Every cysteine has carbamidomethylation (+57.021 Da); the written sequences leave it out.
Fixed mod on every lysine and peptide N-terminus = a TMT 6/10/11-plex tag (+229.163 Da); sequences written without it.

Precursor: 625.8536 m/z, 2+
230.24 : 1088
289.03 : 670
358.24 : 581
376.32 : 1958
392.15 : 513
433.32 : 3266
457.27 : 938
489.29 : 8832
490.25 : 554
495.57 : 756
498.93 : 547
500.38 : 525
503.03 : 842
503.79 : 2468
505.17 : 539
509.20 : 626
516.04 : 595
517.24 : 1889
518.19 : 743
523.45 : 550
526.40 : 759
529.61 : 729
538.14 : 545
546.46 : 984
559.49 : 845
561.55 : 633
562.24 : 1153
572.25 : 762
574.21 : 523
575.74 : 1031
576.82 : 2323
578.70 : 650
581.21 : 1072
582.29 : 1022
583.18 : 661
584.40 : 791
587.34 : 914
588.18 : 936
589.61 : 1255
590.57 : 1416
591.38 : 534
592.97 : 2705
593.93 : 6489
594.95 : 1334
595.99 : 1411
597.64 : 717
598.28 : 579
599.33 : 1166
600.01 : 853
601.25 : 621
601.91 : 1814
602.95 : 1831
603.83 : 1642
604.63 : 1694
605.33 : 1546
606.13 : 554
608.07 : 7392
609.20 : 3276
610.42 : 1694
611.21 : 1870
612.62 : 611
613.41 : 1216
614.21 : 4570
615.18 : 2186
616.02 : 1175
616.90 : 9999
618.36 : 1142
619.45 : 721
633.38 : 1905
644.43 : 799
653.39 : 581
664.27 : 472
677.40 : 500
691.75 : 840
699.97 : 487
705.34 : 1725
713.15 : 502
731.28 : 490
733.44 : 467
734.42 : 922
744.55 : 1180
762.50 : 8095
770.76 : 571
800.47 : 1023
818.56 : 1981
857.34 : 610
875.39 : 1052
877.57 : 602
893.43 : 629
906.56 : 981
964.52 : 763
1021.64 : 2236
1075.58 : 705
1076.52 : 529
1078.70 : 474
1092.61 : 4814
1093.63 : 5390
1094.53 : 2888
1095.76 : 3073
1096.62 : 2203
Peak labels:
358.24 y1-H2O
376.32 y1
433.32 y2
489.29 b3
490.25 b3 isotope
546.46 y3
616.90 precursor-H2O(2+)
618.36 b4
633.38 y4
677.40 a5
705.34 b5
762.50 y5
800.47 b6-H2O
818.56 b6
875.39 b7
877.57 y6
964.52 y7
ID: GSDESIGK
Estimated confidence: secure
Mods: only the fixed ones | Elemental formula: C47[13C]8H93N11[15N]2O19 | Monoisotopic mass: 1249.6920 Da | Matched intensity: 28% | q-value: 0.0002 | Protein: Protein NEDD1 (NEDD1, Q8NHV4) | Residues: 422-429 | Taxon: Homo sapiens | Precursor neutral mass: 1249.693 Da | Residues the ladder does not order: none

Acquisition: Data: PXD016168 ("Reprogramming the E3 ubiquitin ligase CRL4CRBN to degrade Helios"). Sampled organism(s): Homo sapiens. Recorded for this sample: run type: fraction series; strain: Jurkat; material: cells; health: T-cell acute lymphoblastic leukemia cell line; time: 4 hours; tmt channels: vehicle (DMSO) x3, ALV1 1 µM, ALV2 1 µM; fraction: 8. The peptides come from proteins digested with trypsin. How were the spectra acquired? On Orbitrap Fusion Lumos, using CID. Expect fragment mass errors of up to 0.5 m/z.